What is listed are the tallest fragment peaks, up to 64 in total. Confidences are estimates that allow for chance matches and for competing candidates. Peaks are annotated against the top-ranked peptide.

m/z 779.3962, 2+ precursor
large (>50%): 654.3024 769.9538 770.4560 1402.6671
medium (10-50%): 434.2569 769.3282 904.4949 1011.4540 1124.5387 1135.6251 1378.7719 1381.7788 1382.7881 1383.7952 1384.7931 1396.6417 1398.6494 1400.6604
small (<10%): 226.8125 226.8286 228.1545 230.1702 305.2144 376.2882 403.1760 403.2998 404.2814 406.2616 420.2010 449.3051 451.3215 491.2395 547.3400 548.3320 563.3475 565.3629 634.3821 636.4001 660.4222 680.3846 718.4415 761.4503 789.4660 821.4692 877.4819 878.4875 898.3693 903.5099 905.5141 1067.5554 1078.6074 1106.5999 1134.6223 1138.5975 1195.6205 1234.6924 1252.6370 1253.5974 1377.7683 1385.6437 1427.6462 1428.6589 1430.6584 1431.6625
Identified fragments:
  420.2010 y4
  491.2395 y5
  654.3024 y6
  769.3282 y7
  898.3693 y8
  1011.4540 y9
  1124.5387 y10
  434.2569 b1
  547.3400 b2
  660.4222 b3
  789.4660 b4
  904.4949 b5
  1067.5554 b6
  1138.5975 b7
  1195.6205 b8
  1252.6370 b9
  403.1760 y4-NH3
  406.2616 a1
  305.2144 intact tag
Peptide: [+304.2071]-EILEDYAGGMR
Certainty: 99%
Modified residues: a TMTpro tag on the N-terminus
Calculated mass: 1556.7829 Da
Error: -3.3 ppm
Bond coverage: 9 of 10
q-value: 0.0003
Measured neutral mass: 1556.778 Da
Residues whose order the peaks leave open: M10-R11

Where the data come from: Protease for the digest: trypsin. The data come from Orbitrap Fusion Lumos.